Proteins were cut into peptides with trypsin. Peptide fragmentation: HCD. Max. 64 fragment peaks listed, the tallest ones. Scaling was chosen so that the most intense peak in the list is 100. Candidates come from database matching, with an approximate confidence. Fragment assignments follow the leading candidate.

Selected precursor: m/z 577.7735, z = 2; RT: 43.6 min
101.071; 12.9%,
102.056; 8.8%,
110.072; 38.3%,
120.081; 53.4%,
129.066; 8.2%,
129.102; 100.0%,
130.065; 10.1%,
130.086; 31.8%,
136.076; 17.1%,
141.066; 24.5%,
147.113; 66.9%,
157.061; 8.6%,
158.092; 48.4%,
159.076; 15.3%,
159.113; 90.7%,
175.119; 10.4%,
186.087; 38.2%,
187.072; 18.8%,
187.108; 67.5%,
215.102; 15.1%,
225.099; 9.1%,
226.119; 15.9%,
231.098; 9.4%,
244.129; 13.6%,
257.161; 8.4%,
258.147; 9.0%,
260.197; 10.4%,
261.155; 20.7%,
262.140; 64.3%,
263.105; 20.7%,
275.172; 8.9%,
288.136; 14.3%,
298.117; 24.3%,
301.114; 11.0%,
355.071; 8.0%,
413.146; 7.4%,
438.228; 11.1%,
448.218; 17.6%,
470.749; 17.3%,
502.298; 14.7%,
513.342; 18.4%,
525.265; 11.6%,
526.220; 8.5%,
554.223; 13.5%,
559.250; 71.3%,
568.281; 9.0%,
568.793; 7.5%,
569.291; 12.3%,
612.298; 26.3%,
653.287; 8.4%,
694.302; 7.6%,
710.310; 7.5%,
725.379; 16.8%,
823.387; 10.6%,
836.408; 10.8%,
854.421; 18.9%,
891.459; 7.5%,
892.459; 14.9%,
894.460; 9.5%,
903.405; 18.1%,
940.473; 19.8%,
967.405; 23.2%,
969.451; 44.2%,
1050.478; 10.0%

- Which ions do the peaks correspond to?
  * 147.113 = y1 +K
* 275.172 = y2 +Q
* 525.265 = y4 +SY
* 612.298 = y5 +S
* 725.379 = y6 +L
* 854.421 = y7 +E
* 969.451 = y8 +D
* 186.087 = b2 +NA
* 301.114 = b3 +D
* 129.102 = y1-H2O
* 130.086 = y1-NH3
* 257.161 = y2-H2O
* 258.147 = y2-NH3
* 836.408 = y7-H2O
* 526.220 = b5-NH3
* 158.092 = a2
* 101.071 = immonium Q
* 102.056 = immonium E
* 136.076 = immonium Y

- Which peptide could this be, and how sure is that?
  NADELSSYQK
Est. probability: 99%
Likely also present: DVSDHVGLANK (2+, m/z 577.79): b2 215.102, y2 261.155, y5 502.298, b5 554.223, b6 653.287, b7 710.310, b8 823.387